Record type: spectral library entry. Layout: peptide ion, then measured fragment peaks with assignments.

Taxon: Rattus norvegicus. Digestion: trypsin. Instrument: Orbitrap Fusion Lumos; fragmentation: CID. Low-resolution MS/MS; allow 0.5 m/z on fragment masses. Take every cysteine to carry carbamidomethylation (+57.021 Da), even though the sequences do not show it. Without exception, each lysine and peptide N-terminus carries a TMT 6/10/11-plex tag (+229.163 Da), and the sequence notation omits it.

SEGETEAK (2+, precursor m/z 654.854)
* mz:645.88 | rel:100 | ann:parent-18(2+)
* mz:1150.59 | rel:50
* mz:863.43 | rel:42 | ann:y6
* mz:622.96 | rel:35
* mz:447.29 | rel:34 | ann:y2
* mz:1151.54 | rel:32
* mz:632.14 | rel:31 | ann:b4
* mz:862.39 | rel:29 | ann:b6
* mz:677.43 | rel:28 | ann:y4
* mz:633.68 | rel:25
* mz:1152.52 | rel:24
* mz:844.31 | rel:22 | ann:b6-18
* mz:1154.59 | rel:22
* mz:632.83 | rel:21
* mz:446.18 | rel:20 | ann:b2
* mz:376.24 | rel:17 | ann:y1
* mz:1079.63 | rel:17
* mz:576.09 | rel:16
* mz:636.91 | rel:16
* mz:230.20 | rel:14
* mz:992.49 | rel:13 | ann:y7
* mz:1153.53 | rel:11
* mz:933.43 | rel:9 | ann:b7
* mz:604.58 | rel:9
* mz:602.47 | rel:8
* mz:1134.52 | rel:8
* mz:635.96 | rel:8
* mz:803.36 | rel:8
* mz:317.24 | rel:8 | ann:b1
* mz:588.25 | rel:8
* mz:1133.67 | rel:7
* mz:951.44 | rel:7
* mz:733.32 | rel:7 | ann:b5
* mz:601.26 | rel:7
* mz:613.74 | rel:7
* mz:834.37 | rel:7
* mz:628.29 | rel:6
* mz:806.44 | rel:6 | ann:y5
* mz:276.13 | rel:6
* mz:578.94 | rel:6
* mz:758.36 | rel:6
* mz:648.90 | rel:6
* mz:418.28 | rel:6 | ann:a2
* mz:645.02 | rel:5
* mz:836.39 | rel:5
* mz:621.97 | rel:5
* mz:503.26 | rel:5 | ann:b3
* mz:624.79 | rel:5
* mz:495.30 | rel:5
* mz:721.35 | rel:5
* mz:646.65 | rel:5
* mz:473.18 | rel:4
* mz:638.24 | rel:4
* mz:606.28 | rel:4
* mz:545.69 | rel:4
* mz:505.23 | rel:4
* mz:523.71 | rel:4
* mz:609.79 | rel:4
* mz:562.15 | rel:4
* mz:589.20 | rel:4
* mz:597.45 | rel:3
* mz:647.50 | rel:3
* mz:747.27 | rel:3
* mz:705.28 | rel:3
* mz:1132.59 | rel:3
* mz:643.32 | rel:3
* mz:581.35 | rel:3
* mz:623.93 | rel:3
* mz:627.31 | rel:3
* mz:540.33 | rel:3
* mz:950.28 | rel:3
* mz:1136.65 | rel:3
* mz:610.66 | rel:3
* mz:812.40 | rel:3
* mz:577.82 | rel:3
* mz:620.15 | rel:3
* mz:576.70 | rel:3
* mz:541.75 | rel:3
* mz:477.10 | rel:3
* mz:1155.52 | rel:3
* mz:1061.52 | rel:2
* mz:600.26 | rel:2
* mz:639.32 | rel:2
* mz:572.29 | rel:2
* mz:1149.57 | rel:2
* mz:386.20 | rel:2
* mz:1080.61 | rel:2
* mz:289.31 | rel:2
* mz:845.25 | rel:2 | ann:b6-18 iso1
* mz:715.30 | rel:2 | ann:b5-18
* mz:804.21 | rel:2
* mz:614.46 | rel:2
* mz:974.56 | rel:2 | ann:y7-18
* mz:689.39 | rel:2
* mz:625.85 | rel:2
* mz:504.26 | rel:2 | ann:b3 iso1
* mz:802.29 | rel:2
* mz:618.00 | rel:2
* mz:819.38 | rel:2
* mz:865.36 | rel:2
Certainty: confident, 99%

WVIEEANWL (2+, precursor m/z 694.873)
* mz:629.40 | rel:100
* mz:686.19 | rel:30 | ann:parent-18(2+)
* mz:1071.60 | rel:29 | ann:b7
* mz:615.33 | rel:16 | ann:y5-17
* mz:677.39 | rel:11
* mz:957.52 | rel:9 | ann:b6
* mz:628.65 | rel:8
* mz:318.11 | rel:7 | ann:y2
* mz:886.42 | rel:6 | ann:b5
* mz:676.71 | rel:5
* mz:757.43 | rel:4 | ann:b4
* mz:620.80 | rel:4
* mz:680.77 | rel:4
* mz:632.25 | rel:4 | ann:y5
* mz:683.01 | rel:4
* mz:536.35 | rel:4
* mz:645.33 | rel:4
* mz:479.20 | rel:3
* mz:301.16 | rel:3 | ann:y2-17
* mz:432.17 | rel:3 | ann:y3
* mz:659.12 | rel:3
* mz:761.29 | rel:3 | ann:y6
* mz:671.80 | rel:2
* mz:620.08 | rel:2
* mz:1072.47 | rel:2 | ann:b7 iso1
* mz:595.15 | rel:2
* mz:602.39 | rel:2
* mz:663.44 | rel:2
* mz:662.58 | rel:2
* mz:630.89 | rel:2
* mz:749.92 | rel:2
* mz:672.99 | rel:2
* mz:612.24 | rel:2
* mz:515.40 | rel:2
* mz:603.20 | rel:2
* mz:376.21 | rel:2
* mz:680.00 | rel:2
* mz:604.91 | rel:2
* mz:584.04 | rel:2
* mz:618.09 | rel:2
* mz:887.44 | rel:2 | ann:b5 iso1
* mz:874.41 | rel:2
* mz:555.49 | rel:2
* mz:490.35 | rel:2
* mz:638.17 | rel:2
* mz:548.70 | rel:1
* mz:939.93 | rel:1
* mz:679.01 | rel:1
* mz:742.53 | rel:1
* mz:503.22 | rel:1
* mz:769.34 | rel:1
* mz:684.53 | rel:1
* mz:486.14 | rel:1
* mz:569.92 | rel:1
* mz:621.51 | rel:1
* mz:573.97 | rel:1
* mz:787.45 | rel:1
* mz:469.12 | rel:1
* mz:668.27 | rel:1
* mz:556.50 | rel:1
* mz:537.98 | rel:1
* mz:715.09 | rel:1
* mz:611.46 | rel:1
* mz:958.69 | rel:1 | ann:b6 iso1
* mz:563.61 | rel:1
* mz:804.95 | rel:1
* mz:573.01 | rel:1
* mz:634.54 | rel:1
* mz:975.78 | rel:1
* mz:601.59 | rel:1
* mz:416.13 | rel:1
* mz:604.28 | rel:1
* mz:464.08 | rel:1
Certainty: confident, 99%

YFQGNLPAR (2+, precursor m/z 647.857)
* mz:952.57 | rel:100 | ann:b6
* mz:902.53 | rel:73 | ann:y8
* mz:639.04 | rel:69 | ann:parent-18(2+)
* mz:1136.60 | rel:53
* mz:633.29 | rel:48
* mz:1137.56 | rel:44
* mz:839.41 | rel:43 | ann:b5
* mz:1140.59 | rel:36
* mz:1138.58 | rel:35
* mz:326.21 | rel:30 | ann:y3-17
* mz:627.28 | rel:27 | ann:y6
* mz:1120.62 | rel:26 | ann:b8
* mz:230.19 | rel:26
* mz:1065.57 | rel:24
* mz:626.66 | rel:23
* mz:755.45 | rel:22 | ann:y7
* mz:540.31 | rel:22 | ann:b2
* mz:393.18 | rel:21 | ann:b1
* mz:669.90 | rel:20
* mz:924.41 | rel:20
* mz:591.42 | rel:20
* mz:668.37 | rel:18 | ann:b3
* mz:582.34 | rel:18
* mz:631.13 | rel:16
* mz:595.66 | rel:15
* mz:639.91 | rel:13
* mz:892.45 | rel:12
* mz:898.19 | rel:11
* mz:365.21 | rel:11 | ann:a1
* mz:573.25 | rel:11
* mz:1139.48 | rel:10
* mz:590.16 | rel:9
* mz:568.28 | rel:9
* mz:376.36 | rel:9
* mz:343.17 | rel:9 | ann:y3
* mz:456.14 | rel:8
* mz:641.50 | rel:8
* mz:953.38 | rel:8 | ann:b6 iso1
* mz:625.19 | rel:8
* mz:476.70 | rel:8
* mz:504.14 | rel:7
* mz:811.17 | rel:7
* mz:634.37 | rel:7
* mz:640.70 | rel:7
* mz:821.10 | rel:7
* mz:742.20 | rel:7
* mz:686.62 | rel:7
* mz:553.23 | rel:7
* mz:725.34 | rel:7 | ann:b4
* mz:615.16 | rel:7
* mz:616.14 | rel:7
* mz:558.34 | rel:7
* mz:593.15 | rel:6
* mz:636.73 | rel:6
* mz:505.22 | rel:6
* mz:631.92 | rel:5
* mz:620.60 | rel:5
* mz:598.47 | rel:5
* mz:430.24 | rel:5
* mz:635.12 | rel:5
* mz:936.30 | rel:5
* mz:539.27 | rel:5
* mz:1121.54 | rel:5 | ann:b8 iso1
* mz:908.80 | rel:5
* mz:661.36 | rel:5
* mz:567.41 | rel:5
* mz:697.39 | rel:5 | ann:a4
* mz:877.80 | rel:5
* mz:666.40 | rel:5
* mz:491.37 | rel:5
* mz:590.80 | rel:5
* mz:838.38 | rel:5
* mz:673.97 | rel:5
* mz:415.50 | rel:5
* mz:738.53 | rel:5
* mz:809.69 | rel:4
* mz:512.46 | rel:4
* mz:951.45 | rel:4
* mz:903.37 | rel:4 | ann:y8 iso1
* mz:629.64 | rel:4
* mz:612.58 | rel:4
* mz:891.63 | rel:4
* mz:752.18 | rel:4
* mz:351.33 | rel:4
* mz:575.56 | rel:4
* mz:602.52 | rel:4
* mz:875.85 | rel:4
* mz:673.22 | rel:4
* mz:1066.44 | rel:4
* mz:642.22 | rel:4
* mz:696.38 | rel:4
* mz:1119.71 | rel:4
* mz:542.09 | rel:4
* mz:574.21 | rel:4
* mz:792.98 | rel:4
* mz:586.61 | rel:4
* mz:840.65 | rel:4
* mz:503.21 | rel:4
* mz:619.48 | rel:4
* mz:585.61 | rel:4
Certainty: confident, 99%

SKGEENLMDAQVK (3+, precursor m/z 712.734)
* mz:731.98 | rel:100 | ann:y11(2+) or b9(2+)
* mz:674.42 | rel:84 | ann:y4 or b2
* mz:691.38 | rel:60
* mz:608.89 | rel:60 | ann:b7(2+)
* mz:831.50 | rel:48 | ann:b11(2+)
* mz:989.56 | rel:40 | ann:b5
* mz:789.46 | rel:34 | ann:y5
* mz:990.23 | rel:32
* mz:552.39 | rel:27 | ann:b6(2+)
* mz:767.42 | rel:26 | ann:b10(2+)
* mz:376.28 | rel:24 | ann:y1
* mz:706.79 | rel:24 | ann:parent-18(3+)
* mz:475.36 | rel:21 | ann:y2
* mz:880.96 | rel:21 | ann:b12(2+)
* mz:659.00 | rel:18
* mz:594.71 | rel:17
* mz:603.38 | rel:16 | ann:y3
* mz:920.47 | rel:14 | ann:y6
* mz:980.94 | rel:12
* mz:430.81 | rel:9 | ann:b4(2+)
* mz:579.97 | rel:9
* mz:703.45 | rel:8 | ann:a3 or y10(2+)
* mz:495.36 | rel:8 | ann:b5(2+)
* mz:775.97 | rel:8
* mz:701.29 | rel:8
* mz:731.31 | rel:7
* mz:673.55 | rel:7
* mz:817.54 | rel:7
* mz:954.01 | rel:7
* mz:586.38 | rel:6 | ann:y3-17
* mz:723.11 | rel:6
* mz:660.12 | rel:5
* mz:675.35 | rel:5
* mz:230.21 | rel:5
* mz:681.00 | rel:5
* mz:680.30 | rel:5
* mz:697.46 | rel:5
* mz:1033.60 | rel:4 | ann:y7
* mz:685.55 | rel:4
* mz:700.56 | rel:4
* mz:1147.62 | rel:4 | ann:y8
* mz:1304.72 | rel:4
* mz:692.47 | rel:3
* mz:991.60 | rel:3
* mz:481.24 | rel:3
* mz:921.51 | rel:3 | ann:y6 iso1
* mz:890.08 | rel:3
* mz:832.48 | rel:3
* mz:693.38 | rel:3
* mz:665.04 | rel:3
* mz:772.37 | rel:3
* mz:853.52 | rel:3
* mz:788.44 | rel:3
* mz:790.52 | rel:3 | ann:y5 iso1
* mz:538.27 | rel:3
* mz:640.45 | rel:3
* mz:910.52 | rel:3 | ann:y12(2+)
* mz:1266.64 | rel:3
* mz:657.55 | rel:3
* mz:1103.59 | rel:3 | ann:b6
* mz:683.09 | rel:3
* mz:595.61 | rel:3
* mz:416.47 | rel:3
* mz:636.57 | rel:3
* mz:945.50 | rel:2
* mz:585.35 | rel:2 | ann:y3-18
* mz:377.23 | rel:2 | ann:y1 iso1
* mz:1462.78 | rel:2
* mz:696.11 | rel:2
* mz:648.36 | rel:2
* mz:1265.71 | rel:2
* mz:707.65 | rel:2
* mz:823.61 | rel:2
* mz:872.59 | rel:2
* mz:1267.63 | rel:2
* mz:655.11 | rel:2
* mz:768.32 | rel:2
* mz:871.77 | rel:2
* mz:988.84 | rel:2
* mz:572.37 | rel:2
* mz:1276.67 | rel:2 | ann:y9
* mz:604.47 | rel:2 | ann:y3 iso1
* mz:695.10 | rel:2
* mz:516.40 | rel:2
* mz:830.81 | rel:2
* mz:684.40 | rel:2
* mz:977.56 | rel:2
* mz:754.60 | rel:2
* mz:860.48 | rel:2 | ann:b4
* mz:822.76 | rel:2
* mz:375.26 | rel:2
* mz:1216.69 | rel:2 | ann:b7
* mz:758.73 | rel:2
* mz:665.77 | rel:2
* mz:476.18 | rel:2 | ann:y2 iso1
* mz:1305.78 | rel:2
* mz:897.41 | rel:1
* mz:688.45 | rel:1
* mz:840.70 | rel:1
* mz:508.14 | rel:1
Certainty: confident, 99%